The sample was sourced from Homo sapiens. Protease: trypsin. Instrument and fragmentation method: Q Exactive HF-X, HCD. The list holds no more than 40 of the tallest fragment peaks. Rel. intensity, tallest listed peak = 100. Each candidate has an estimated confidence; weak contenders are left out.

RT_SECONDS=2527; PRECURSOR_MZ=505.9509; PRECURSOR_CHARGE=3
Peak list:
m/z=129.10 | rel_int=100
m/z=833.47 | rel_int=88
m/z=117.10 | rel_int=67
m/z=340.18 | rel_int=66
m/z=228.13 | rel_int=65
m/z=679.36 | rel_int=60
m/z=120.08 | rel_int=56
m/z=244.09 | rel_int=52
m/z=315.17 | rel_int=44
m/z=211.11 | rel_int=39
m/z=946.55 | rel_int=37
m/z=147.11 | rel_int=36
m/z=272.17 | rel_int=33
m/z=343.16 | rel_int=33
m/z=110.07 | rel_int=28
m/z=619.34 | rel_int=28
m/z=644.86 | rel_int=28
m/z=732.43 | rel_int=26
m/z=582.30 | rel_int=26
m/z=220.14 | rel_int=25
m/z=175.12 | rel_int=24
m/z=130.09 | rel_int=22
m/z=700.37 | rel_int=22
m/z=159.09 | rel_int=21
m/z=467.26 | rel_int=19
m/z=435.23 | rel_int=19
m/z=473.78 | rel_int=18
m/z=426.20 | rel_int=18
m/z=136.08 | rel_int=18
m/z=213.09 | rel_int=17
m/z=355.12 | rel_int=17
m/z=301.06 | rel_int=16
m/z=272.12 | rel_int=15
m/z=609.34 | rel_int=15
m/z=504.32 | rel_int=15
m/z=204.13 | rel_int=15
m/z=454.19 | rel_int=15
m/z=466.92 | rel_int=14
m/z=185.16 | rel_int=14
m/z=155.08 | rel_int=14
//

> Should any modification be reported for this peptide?
No modification to report.

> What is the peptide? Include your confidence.
VQAGDVITIDKATGK
ID confidence: firm

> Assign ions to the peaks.
y1-H2O at 129.10, y8 at 833.47, b2 at 228.13, internal AGD at 244.09, internal DKA at 315.17, b2-NH3 at 211.11, y9 at 946.55, y1 at 147.11, internal AGDV at 343.16, y6 at 619.34, y13 2+ at 644.86, y7 at 732.43, y1-NH3 at 130.09, y14-NH3 2+ at 700.37, y9 2+ at 473.78, internal GDV at 272.12, y12 2+ at 609.34, y5 at 504.32, y2 at 204.13, b5-NH3 at 454.19

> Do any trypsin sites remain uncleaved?
1; cleavage was missed after K11.